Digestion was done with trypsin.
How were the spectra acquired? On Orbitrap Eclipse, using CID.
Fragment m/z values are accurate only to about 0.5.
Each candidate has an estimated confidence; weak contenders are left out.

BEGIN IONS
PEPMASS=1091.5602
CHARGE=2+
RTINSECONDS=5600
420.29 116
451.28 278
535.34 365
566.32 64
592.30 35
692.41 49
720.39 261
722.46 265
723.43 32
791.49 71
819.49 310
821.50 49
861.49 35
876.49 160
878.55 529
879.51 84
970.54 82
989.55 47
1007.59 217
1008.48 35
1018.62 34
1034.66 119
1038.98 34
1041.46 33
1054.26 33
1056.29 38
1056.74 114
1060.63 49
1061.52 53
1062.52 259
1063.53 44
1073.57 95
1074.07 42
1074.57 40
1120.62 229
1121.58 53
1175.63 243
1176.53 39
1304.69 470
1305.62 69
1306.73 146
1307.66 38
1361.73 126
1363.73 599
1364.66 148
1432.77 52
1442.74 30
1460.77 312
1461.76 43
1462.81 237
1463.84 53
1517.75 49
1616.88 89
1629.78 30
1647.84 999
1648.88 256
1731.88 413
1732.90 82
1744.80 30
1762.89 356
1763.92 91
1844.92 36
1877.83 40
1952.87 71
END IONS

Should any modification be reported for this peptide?
Yes, it has a TMTpro tag on the N-terminus.

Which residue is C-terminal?
Arginine, R.

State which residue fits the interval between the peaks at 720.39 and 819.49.
They sit 99.10 apart, and that matches valine (V) (residue mass 99.07).

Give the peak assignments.
420.29 b1; 451.28 y3; 535.34 b2; 566.32 y4; 592.30 b3; 692.41 a4; 720.39 b4; 722.46 y6; 723.43 y6 M+1; 791.49 a5; 819.49 b5; 821.50 y7; 861.49 y8-NH3; 876.49 b6; 878.55 y8; 879.51 y8 M+1; 989.55 y9-H2O; 1007.59 y9; 1008.48 y9 M+1; 1034.66 a7; 1062.52 b7; 1063.53 b7 M+1; 1120.62 y10; 1121.58 y10 M+1; 1175.63 b8; 1176.53 b8 M+1; 1304.69 b9; 1305.62 b9 M+1; 1306.73 y11; 1307.66 y11 M+1; 1361.73 b10; 1363.73 y12; 1364.66 y12 M+1; 1432.77 a11; 1442.74 b11-H2O; 1460.77 b11; 1461.76 b11 M+1; 1462.81 y13; 1463.84 y13 M+1; 1517.75 b12; 1616.88 b13; 1629.78 y15-H2O; 1647.84 y15; 1648.88 y15 M+1; 1731.88 b14; 1732.90 b14 M+1; 1744.80 y16-H2O; 1762.89 y16; 1763.92 y16 M+1; 1844.92 b15

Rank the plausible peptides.
(+304.21)-DDGQVGWLEGVGVDLYR - 0.99

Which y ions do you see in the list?
y3, y4, y6, y7, y8, y9, y10, y11, y12, y13, y15 and y16.

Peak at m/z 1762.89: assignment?
The annotation at m/z 1762.89 is y16, which stands for the last 16 residues (DGQVGWLEGVGVDLYR), charge 1+.

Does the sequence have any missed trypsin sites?
No, none.